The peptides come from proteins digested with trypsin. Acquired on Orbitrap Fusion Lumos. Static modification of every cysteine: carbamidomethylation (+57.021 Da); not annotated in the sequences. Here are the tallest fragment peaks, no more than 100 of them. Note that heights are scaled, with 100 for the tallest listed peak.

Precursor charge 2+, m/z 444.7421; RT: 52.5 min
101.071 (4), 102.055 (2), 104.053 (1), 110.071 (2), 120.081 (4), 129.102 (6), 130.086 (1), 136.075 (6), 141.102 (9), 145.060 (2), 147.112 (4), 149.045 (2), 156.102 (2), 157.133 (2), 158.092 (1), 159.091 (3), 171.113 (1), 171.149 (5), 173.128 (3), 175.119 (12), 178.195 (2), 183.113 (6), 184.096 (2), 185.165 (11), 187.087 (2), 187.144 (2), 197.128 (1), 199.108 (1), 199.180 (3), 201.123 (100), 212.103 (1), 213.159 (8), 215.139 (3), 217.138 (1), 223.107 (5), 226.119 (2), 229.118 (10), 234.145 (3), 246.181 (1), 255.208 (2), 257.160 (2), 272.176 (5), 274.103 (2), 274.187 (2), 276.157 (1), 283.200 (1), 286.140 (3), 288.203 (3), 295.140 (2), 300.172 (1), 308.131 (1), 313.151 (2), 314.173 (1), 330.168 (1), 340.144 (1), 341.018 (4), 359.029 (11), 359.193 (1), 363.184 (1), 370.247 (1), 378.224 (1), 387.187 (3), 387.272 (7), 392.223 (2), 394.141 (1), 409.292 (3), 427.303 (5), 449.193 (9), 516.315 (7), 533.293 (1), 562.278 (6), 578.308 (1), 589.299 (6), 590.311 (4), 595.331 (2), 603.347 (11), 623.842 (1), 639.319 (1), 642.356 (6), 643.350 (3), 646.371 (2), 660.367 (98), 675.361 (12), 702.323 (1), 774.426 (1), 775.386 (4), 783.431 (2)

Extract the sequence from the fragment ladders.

The 2+ precursor at m/z 444.7421 corresponds to a neutral mass of 887.470 Da.

Series: y; read from: C-terminus; start: water plus a proton (19.018):
y1 175.119: +156.101 = R
y2 274.187: +99.068 = V
y3 387.272: +113.085 = L/I
y4 516.315: +129.043 = E
y5 603.347: +87.032 = S
y6 660.367: +57.020 = G
Step from the final y ion to the whole peptide (MH+): 228.11 = perhaps D + L/I, or E + V, or M + P (order unknown)

b series from the N-terminal end, starting value H+ (1.007):
b2 229.118: +228.111 = perhaps D + L/I, or E + V, or M + P (order unknown)
b3 286.140: +57.022 = G

Sequence with mass gaps: <gap 228.111>GSELVR. Any L could be I.

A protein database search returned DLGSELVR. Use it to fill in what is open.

228.111: DL, 228.111 by calculation
The peptide's calculated mass is 887.471 Da.

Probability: 0.99
Assignments: 175.119 (y1), 274.187 (y2), 387.272 (y3), 516.315 (y4), 603.347 (y5), 660.367 (y6), 229.118 (b2), 286.140 (b3), 158.092 (y1-NH3), 257.160 (y2-NH3), 370.247 (y3-NH3), 642.356 (y6-H2O), 378.224 (y7-H2O++), 201.123 (a2), 145.060 (internal-GS), 171.113 (internal-LG), 274.103 (internal-GSE), 330.168 (internal-SEL), 387.187 (internal-LGSE), 102.055 (imm. E)
Likely interfering peptide: LVLIGGCR/2 at m/z 444.26, with 213.159 (b2), 449.193 (y4), 562.278 (y5), 675.361 (y6), 774.426 (y7)